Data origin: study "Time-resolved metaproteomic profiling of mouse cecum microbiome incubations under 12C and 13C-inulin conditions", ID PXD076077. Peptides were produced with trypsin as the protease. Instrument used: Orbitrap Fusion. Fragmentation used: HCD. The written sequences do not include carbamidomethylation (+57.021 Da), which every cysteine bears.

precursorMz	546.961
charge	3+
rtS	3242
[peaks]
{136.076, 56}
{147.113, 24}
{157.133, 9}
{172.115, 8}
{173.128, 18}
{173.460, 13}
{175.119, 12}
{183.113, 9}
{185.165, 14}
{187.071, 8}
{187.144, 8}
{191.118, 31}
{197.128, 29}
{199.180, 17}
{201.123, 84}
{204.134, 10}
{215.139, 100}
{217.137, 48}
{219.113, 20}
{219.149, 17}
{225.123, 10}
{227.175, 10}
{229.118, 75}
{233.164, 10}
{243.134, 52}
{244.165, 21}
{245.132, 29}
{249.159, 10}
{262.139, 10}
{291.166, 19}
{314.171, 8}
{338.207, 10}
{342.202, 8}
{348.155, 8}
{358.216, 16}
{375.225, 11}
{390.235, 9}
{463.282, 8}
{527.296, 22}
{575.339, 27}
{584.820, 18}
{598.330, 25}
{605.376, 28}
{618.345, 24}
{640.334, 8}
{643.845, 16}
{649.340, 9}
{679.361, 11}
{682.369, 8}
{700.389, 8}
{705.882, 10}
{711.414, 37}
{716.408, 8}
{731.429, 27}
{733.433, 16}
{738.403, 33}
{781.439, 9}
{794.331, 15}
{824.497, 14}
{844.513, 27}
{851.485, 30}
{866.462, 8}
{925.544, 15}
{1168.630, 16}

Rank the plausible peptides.
VELEN[+0.9840]GATILAHVSGK
P(correct): 95%

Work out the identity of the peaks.
y1	147.113
y2	204.134
y3	291.166
y4	390.235
y5	527.296
y6	598.330
y7	711.414
y8	824.497
y9	925.544
y12	1168.630
y12++	584.820
y13++	649.340
y14++	705.882
b2	229.118
b3	342.202
y13-H2O++	640.334
a2	201.123

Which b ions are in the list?
b2 and b3.

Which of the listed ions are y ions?
y1, y2, y3, y4, y5, y6, y7, y8, y9, y12, y13 and y14.